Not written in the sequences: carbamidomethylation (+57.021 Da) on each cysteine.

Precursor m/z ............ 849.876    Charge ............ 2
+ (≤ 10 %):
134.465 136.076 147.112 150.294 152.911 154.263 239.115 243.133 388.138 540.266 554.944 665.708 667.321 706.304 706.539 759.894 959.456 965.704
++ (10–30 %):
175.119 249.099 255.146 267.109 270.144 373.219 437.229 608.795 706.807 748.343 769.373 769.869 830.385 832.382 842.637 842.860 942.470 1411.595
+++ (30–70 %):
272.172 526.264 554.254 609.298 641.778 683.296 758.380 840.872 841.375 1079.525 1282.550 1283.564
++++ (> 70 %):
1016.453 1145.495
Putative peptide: SSLEHEGEYYMTPR, very high, 99%
Modifications: none
Molecular formula: C73H107N19O26S
Theoretical neutral mass: 1697.7355 Da
Share of listed intensity explained: 67%
Protein: Calcium uptake protein 2, mitochondrial (MICU2, Q8IYU8)
Location: 94-107
Neutral mass: 1697.737 Da
Residues whose order the peaks leave open: S1-L3, G7-E8, Y10-M11
Interpreted peaks:
y1 175.119
y2 272.172
y3 373.219
y5 667.321
y6 830.385
y8 1016.453
y9 1145.495
y10 1282.550
y10(2+) 641.778
y11 1411.595
y11(2+) 706.304
b5 554.254
b6 683.296
y2-NH3 255.146
b3-H2O 270.144
a5 526.264
precursor-H2O(2+) 840.872
internal EH-CO 239.115
internal LE 243.133
internal EH-H2O 249.099
internal EH 267.109
imm Y 136.076
y11(2+) isotope 706.807
precursor-H2O(2+) isotope 841.375
y10 isotope 1283.564

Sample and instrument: Taxon: Homo sapiens. Sample conditions: material: peripheral blood mononuclear cell nuclear extract; treatment: none (nuclear proteome); extract: nuclear extract, FASP digest; method: label-free, SAX fractionation; fraction: SAX pH 4. Peptide fragmentation: HCD.